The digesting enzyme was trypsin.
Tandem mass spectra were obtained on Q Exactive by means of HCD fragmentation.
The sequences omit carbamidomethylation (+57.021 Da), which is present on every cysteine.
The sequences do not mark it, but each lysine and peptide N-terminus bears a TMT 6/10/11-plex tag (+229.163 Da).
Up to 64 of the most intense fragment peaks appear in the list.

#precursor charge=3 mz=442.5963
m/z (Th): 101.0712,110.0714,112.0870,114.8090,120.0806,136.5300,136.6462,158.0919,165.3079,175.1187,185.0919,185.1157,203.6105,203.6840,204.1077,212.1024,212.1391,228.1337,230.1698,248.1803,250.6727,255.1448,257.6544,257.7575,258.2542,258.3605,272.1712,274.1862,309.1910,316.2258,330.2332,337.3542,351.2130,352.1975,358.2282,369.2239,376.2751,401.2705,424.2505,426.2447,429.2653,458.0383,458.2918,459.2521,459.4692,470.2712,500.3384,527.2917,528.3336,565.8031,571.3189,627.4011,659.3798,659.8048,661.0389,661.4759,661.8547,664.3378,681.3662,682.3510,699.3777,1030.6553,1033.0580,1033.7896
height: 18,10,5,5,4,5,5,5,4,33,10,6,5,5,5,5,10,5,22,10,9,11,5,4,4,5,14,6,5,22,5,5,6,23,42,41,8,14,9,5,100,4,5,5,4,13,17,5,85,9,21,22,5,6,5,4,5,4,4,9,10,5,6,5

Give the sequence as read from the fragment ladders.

The precursor appears at m/z 442.5963 with charge 3+; its neutral mass is 1324.767 Da.

y ions, from the C-terminus, starting at water plus a proton (19.018):
y1 175.1187: +156.1009 = R
y2 272.1712: +97.0525 = P
y3 369.2239: +97.0527 = P
y4 470.2712: +101.0473 = T
y5 571.3189: +101.0477 = T
y6 699.3777: +128.0588 = Q
Beyond the last y ion, up to the whole peptide (MH+): 626.40 = an open gap

b ions read from the N-terminal end; the starting point is a proton (1.007):
b1 358.2282: +357.2209 = Q with the terminal +229.16
b2 429.2653: +71.0371 = A
b3 528.3336: +99.0683 = V
b4 627.4011: +99.0675 = V

Calculated mass 1324.767 Da; matched peptide QAVVQTTPPR.

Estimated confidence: almost certain, 99%
Assigned peaks: b2 429.27, b3 528.33, b1 358.23, y3 369.22, y1 175.12, y3-NH3 352.20, cleaved tag 230.17, b4 627.40, y5 571.32, Imm-Q 101.07, a3 500.34, y2 272.17, a2 401.27, y4 470.27, y2-NH3 255.14, y6 699.38, y6-NH3 682.35, y3-H2O 351.21, y3++ 185.12, y1-NH3 158.09, Imm-R-NH3 112.09, a1 330.23, internal-VQ 228.13, y6-H2O 681.37